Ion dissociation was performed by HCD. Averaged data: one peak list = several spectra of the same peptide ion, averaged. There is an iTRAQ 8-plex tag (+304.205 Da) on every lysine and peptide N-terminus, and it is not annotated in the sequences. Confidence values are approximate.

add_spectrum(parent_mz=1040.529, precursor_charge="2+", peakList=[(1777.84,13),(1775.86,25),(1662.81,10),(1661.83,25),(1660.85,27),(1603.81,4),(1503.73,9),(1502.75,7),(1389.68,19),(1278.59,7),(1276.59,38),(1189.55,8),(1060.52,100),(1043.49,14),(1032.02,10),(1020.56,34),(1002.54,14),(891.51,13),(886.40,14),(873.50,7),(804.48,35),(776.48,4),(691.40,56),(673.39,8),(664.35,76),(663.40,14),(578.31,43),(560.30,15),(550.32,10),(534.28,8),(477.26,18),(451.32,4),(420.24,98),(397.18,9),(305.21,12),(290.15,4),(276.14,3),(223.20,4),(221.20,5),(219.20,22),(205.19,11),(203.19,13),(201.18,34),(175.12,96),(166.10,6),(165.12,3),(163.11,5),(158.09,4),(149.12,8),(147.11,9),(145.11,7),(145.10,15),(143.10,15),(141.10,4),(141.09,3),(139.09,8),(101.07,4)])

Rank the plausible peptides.
DGTLISEPPSDFQVDR - 99%

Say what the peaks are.
imm. Q at 101.07 | y1-NH3 at 158.09 | y1 at 175.12 | int FQ at 276.14 | y2 at 290.15 | intact tag at 305.21 | int PPSD at 397.18 | b1 at 420.24 | b2 at 477.26 | a3 at 550.32 | b3-H2O at 560.30 | b3 at 578.31 | a4 at 663.40 | y5 at 664.35 | b4-H2O at 673.39 | b4 at 691.40 | a5 at 776.48 | b5 at 804.48 | b6-H2O at 873.50 | b6 at 891.51 | b7-H2O at 1002.54 | b7 at 1020.56 | parent-NH3²⁺ at 1032.02 | y9-NH3 at 1043.49 | y9 at 1060.52 | y10 at 1189.55 | y11 at 1276.59 | y12 at 1389.68 | y13 at 1502.75 | y13+i at 1503.73 | y14 at 1603.81 | y15 at 1660.85 | y15+i at 1661.83 | y15+2i at 1662.81